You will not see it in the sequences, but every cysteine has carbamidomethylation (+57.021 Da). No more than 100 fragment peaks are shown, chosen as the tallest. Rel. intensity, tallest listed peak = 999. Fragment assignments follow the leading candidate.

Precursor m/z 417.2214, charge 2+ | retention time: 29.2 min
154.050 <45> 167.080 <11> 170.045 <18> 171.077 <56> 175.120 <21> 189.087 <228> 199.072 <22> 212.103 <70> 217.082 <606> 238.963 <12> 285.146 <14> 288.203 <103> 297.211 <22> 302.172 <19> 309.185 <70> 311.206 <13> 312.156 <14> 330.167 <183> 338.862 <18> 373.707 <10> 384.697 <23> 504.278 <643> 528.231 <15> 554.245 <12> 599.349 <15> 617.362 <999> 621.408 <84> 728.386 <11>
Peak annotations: {"y1 +R": 175.120, "y2 +L": 288.203, "y4 +TD": 504.278, "y5 +I": 617.362, "y5^2": 309.185, "y6^2 +E": 373.707, "b2 +SE": 217.082, "b3 +I": 330.167, "y5-18": 599.349, "b2-18": 199.072, "b3-18": 312.156, "b5-18": 528.231, "a2": 189.087, "a3": 302.172}
Peptide candidates:
1. SEITDLR | more likely than not
2. SEISELR | less likely
Another sequence also explains some of the peaks.

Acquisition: Sample origin: Plasmodium falciparum 3D7. The study examines how the malaria parasite egress protease SERA6 is activated at egress. Internally HA-tagged SERA6 (SERA6-mTAP) was immunoprecipitated from schizonts sampled over the course of egress. Coomassie-stained gel bands were analysed by peptide mapping to define the processed SERA6 species and co-purifying proteins. Conditions of this sample: material: schizonts (in human erythrocytes); extract: anti-HA immunoprecipitate, SDS-PAGE gel band; fraction: gel band I. The protease used was trypsin. Which instrument and fragmentation? Orbitrap Fusion Lumos and CID.